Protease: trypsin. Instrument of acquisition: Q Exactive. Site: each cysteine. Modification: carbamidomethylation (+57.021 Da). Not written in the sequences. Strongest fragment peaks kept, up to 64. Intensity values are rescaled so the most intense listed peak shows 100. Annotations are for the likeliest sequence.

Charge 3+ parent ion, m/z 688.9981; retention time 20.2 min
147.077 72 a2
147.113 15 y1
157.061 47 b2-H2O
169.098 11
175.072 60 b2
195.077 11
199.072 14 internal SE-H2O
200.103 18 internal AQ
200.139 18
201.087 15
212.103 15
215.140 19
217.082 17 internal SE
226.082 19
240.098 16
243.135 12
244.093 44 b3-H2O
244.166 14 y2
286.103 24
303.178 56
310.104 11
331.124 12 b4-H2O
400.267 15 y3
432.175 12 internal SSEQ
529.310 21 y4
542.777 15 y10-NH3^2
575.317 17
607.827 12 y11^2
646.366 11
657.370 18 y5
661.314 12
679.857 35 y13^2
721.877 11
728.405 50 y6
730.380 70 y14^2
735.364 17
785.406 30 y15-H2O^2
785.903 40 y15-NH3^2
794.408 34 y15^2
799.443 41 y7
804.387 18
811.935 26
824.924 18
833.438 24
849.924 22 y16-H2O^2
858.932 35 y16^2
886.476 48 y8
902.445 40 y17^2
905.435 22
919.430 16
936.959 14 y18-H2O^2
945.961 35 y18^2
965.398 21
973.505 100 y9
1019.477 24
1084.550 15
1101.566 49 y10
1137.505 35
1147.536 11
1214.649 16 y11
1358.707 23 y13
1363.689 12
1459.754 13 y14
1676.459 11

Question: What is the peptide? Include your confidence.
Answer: SSSSEQTGSLQSSAAQERPK, probability 99%

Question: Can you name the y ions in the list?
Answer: y1, y2, y3, y4, y5, y6, y7, y8, y9, y10, y11, y13, y14, y15, y16, y17 and y18.

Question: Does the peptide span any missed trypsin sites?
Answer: None were missed.